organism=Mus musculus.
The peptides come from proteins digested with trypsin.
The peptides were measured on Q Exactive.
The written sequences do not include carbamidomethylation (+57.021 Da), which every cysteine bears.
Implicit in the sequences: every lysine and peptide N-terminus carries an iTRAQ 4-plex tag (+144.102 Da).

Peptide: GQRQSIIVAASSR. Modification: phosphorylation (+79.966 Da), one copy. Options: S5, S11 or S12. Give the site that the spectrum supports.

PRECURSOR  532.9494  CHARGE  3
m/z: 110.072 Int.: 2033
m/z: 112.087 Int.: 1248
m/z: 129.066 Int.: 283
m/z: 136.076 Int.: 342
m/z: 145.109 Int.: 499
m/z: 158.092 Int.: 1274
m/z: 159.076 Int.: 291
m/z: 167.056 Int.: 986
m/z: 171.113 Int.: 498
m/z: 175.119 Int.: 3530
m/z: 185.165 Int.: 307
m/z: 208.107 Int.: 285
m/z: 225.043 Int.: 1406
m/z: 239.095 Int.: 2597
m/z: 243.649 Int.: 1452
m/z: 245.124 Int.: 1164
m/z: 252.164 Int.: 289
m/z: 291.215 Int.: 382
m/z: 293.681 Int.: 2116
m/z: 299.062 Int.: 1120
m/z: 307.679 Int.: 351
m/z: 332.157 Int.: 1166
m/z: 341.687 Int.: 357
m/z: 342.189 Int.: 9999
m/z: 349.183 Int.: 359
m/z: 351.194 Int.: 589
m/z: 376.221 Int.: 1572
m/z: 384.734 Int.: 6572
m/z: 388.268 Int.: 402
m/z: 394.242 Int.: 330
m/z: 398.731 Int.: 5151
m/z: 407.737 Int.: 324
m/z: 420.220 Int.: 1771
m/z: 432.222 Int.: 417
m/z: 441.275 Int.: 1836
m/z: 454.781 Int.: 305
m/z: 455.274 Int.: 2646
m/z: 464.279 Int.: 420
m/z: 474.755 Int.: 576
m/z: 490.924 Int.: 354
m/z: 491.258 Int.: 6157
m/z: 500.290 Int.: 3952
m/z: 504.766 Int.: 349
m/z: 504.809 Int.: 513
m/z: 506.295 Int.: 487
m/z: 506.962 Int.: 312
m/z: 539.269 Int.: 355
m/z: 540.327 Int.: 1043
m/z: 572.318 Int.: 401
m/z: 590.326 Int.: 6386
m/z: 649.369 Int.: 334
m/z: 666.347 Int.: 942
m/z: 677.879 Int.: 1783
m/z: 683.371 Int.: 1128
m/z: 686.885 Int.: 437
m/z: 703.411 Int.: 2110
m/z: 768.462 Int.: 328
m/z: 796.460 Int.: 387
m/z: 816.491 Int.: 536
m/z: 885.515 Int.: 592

GQRQS(ph)IIVAASSR, with S5 as the site. y(5) at 491.258, y(6) at 590.326 and y(7) at 703.411 will fit S5 but will not fit S11. The ions y(5) at 491.258, y(6) at 590.326 and y(7) at 703.411 fit S5 and not S12.

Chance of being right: 0.99
Labelled peaks: 112.087 [immonium R-NH3] | 145.109 [cleaved tag] | 158.092 [y(1)-NH3] | 159.076 [internal AS] | 171.113 [internal VA] | 175.119 [y(1)] | 243.649 [b(3) 2+] | 245.124 [y(2)-NH3] | 307.679 [b(4) 2+] | 332.157 [y(3)-NH3] | 342.189 [b(5)-H3PO4 2+] | 349.183 [y(3)] | 398.731 [b(6)-H3PO4 2+] | 420.220 [y(4)] | 455.274 [b(7)-H3PO4 2+] | 491.258 [y(5)] | 500.290 [prec-H3PO4 3+] | 504.809 [b(8)-H3PO4 2+] | 540.327 [b(9)-H3PO4 2+] | 572.318 [y(6)-H2O] | 590.326 [y(6)] | 649.369 [y(12)-H3PO4 2+] | 683.371 [b(5)-H3PO4] | 703.411 [y(7)] | 796.460 [b(6)-H3PO4] | 816.491 [y(8)] | 885.515 [y(9)-H3PO4]